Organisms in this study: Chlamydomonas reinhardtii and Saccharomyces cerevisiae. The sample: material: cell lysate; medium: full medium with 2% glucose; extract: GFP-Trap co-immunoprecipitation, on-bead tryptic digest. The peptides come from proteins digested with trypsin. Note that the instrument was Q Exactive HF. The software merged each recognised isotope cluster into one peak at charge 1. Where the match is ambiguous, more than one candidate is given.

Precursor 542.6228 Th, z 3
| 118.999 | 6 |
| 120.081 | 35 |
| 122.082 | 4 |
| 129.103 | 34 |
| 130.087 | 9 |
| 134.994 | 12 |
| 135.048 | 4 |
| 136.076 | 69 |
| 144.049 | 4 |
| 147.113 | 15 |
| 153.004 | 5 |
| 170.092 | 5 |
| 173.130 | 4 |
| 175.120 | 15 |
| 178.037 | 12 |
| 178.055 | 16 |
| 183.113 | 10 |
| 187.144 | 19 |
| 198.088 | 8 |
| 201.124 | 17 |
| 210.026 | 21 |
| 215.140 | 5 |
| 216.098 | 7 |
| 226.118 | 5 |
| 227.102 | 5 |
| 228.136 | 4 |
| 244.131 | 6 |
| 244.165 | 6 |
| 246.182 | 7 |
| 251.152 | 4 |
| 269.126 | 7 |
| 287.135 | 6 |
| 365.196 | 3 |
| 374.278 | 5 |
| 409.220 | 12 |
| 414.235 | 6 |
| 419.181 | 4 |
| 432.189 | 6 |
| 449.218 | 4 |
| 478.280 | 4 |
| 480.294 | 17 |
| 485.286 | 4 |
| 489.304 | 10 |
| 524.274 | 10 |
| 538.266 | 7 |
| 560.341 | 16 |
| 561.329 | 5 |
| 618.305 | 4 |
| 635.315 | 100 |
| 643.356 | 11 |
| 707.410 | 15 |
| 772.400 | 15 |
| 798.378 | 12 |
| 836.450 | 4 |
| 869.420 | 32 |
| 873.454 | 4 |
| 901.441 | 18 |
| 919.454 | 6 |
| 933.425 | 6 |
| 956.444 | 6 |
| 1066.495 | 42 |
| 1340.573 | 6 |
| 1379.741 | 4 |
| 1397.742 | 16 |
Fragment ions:
* 147.113 = y1 +K
* 246.182 = y2 +V
* 374.278 = y3 +K
* 489.304 = y4 +D
* 560.341 = y5 +A
* 707.410 = y6 +F
* 836.450 = y7 +E
* 1397.742 = y11
* 919.454 = b7
* 129.103 = y1-H2O
* 130.087 = y1-NH3
* 1379.741 = y11-H2O
* 480.294 = b4-H2O
* 643.356 = b5-H2O
* 772.400 = b6-H2O
* 901.441 = b7-H2O
* 201.124 = a2
* 414.235 = int. ADKV
* 449.218 = int. RYE
* 120.081 = F immonium
* 136.076 = Y immonium
What it could be:
  EVLRYEEFADKVK [99%]
Formula: C74H116N18O23; Calculated monoisotopic mass: 1624.8461 Da; Mass error: +0.3 ppm; Intensity explained: 42%; Species: Saccharomyces cerevisiae; Precursor neutral mass: 1624.847 Da; Residues whose order the peaks leave open: E1-V2, L3-E6